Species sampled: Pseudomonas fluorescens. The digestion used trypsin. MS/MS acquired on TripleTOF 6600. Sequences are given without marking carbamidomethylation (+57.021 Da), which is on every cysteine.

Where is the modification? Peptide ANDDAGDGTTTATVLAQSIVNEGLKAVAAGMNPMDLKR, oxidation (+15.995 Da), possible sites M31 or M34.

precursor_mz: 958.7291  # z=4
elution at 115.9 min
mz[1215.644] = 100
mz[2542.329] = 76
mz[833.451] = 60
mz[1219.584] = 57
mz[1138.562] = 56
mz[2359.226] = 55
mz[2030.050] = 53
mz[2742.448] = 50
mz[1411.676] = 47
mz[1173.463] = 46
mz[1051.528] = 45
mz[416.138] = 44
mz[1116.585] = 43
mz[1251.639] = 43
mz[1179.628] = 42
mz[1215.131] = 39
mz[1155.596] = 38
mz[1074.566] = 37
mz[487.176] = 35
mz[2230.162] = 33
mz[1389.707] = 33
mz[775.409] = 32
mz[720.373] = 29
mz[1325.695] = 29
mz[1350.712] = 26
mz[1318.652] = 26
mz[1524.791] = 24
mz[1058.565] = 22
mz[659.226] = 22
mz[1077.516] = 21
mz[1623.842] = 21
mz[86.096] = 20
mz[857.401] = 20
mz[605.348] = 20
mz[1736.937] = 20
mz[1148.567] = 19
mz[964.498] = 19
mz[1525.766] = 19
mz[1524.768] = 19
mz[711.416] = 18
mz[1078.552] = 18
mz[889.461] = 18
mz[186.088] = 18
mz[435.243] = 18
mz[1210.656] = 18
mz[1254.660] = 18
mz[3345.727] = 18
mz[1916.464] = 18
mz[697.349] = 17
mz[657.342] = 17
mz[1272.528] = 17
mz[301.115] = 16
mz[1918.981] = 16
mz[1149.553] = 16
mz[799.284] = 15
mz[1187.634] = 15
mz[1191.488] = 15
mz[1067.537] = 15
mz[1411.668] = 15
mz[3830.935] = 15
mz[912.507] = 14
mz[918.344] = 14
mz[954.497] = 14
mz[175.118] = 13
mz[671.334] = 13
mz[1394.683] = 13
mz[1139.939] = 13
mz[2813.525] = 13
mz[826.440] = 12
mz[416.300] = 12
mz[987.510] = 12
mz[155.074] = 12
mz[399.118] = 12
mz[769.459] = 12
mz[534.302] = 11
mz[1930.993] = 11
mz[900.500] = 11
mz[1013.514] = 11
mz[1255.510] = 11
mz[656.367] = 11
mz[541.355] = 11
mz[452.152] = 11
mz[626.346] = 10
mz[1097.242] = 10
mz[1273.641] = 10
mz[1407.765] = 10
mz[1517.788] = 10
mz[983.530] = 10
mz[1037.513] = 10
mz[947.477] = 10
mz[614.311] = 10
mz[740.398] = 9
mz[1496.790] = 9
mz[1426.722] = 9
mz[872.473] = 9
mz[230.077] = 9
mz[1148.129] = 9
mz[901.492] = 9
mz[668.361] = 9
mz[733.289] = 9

M34 bears the modification, and the peptide is ANDDAGDGTTTATVLAQSIVNEGLKAVAAGMNPM(ox)DLKR. Evidence: y6 at 775.409 and y7 at 889.461. Fits M34. Does not fit M31.

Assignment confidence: very high
Peak labels:
- immonium L/I, 86.10
- y1, 175.12
- b2, 186.09
- internal GDG, 230.08
- b3, 301.12
- b4-NH3, 399.12
- b4, 416.14
- y3, 416.30
- b5, 487.18
- b7, 659.23
- y6-CH4SO, 711.42
- y6, 775.41
- b9-H2O, 799.28
- y7, 889.46
- b10, 918.34
- y9-CH4SO, 1013.51
- y31^3, 1058.57
- y9, 1077.52
- y10, 1148.57
- y11-CH4SO, 1155.60
- b13-H2O, 1173.46
- y22^2, 1179.63
- b13, 1191.49
- y23^2, 1215.13
- y11, 1219.58
- y12-CH4SO, 1254.66
- b14-H2O, 1272.53
- y12, 1318.65
- y13-CH4SO, 1325.70
- y13, 1389.71
- y14, 1517.79
- y18, 1930.99
- y19, 2030.05
- y21, 2230.16
- y24, 2542.33
- y26, 2742.45
- y27, 2813.53
- y33, 3345.73